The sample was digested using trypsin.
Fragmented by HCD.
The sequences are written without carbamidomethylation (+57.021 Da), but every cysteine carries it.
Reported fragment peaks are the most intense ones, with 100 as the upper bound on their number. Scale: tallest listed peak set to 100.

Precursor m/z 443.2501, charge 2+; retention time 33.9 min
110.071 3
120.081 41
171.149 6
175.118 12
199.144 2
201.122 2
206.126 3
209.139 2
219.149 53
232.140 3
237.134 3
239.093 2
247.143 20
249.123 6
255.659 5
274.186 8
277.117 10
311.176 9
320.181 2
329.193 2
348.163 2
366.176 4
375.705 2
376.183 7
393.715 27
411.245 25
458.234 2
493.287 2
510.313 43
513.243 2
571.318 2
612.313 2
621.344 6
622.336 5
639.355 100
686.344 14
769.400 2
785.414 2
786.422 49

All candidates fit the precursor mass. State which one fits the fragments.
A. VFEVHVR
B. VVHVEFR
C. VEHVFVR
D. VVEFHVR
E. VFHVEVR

It's A: VFEVHVR.

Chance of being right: 99%
Peaks accounted for: imm(H) 110.071 | imm(F) 120.081 | y1 175.118 | int VH-CO 209.139 | a2 219.149 | int VH 237.134 | b2 247.143 | int FE-CO 249.123 | y4^2 255.659 | y2 274.186 | int FE 277.117 | y5-H2O^2 311.176 | y5^2 320.181 | int EVH-H2O 348.163 | int EVH 366.176 | b3 376.183 | y6^2 393.715 | y3 411.245 | y4-NH3 493.287 | y4 510.313 | int FEVH 513.243 | b5 612.313 | y5-H2O 621.344 | y5 639.355 | y6-NH3 769.400 | y6 786.422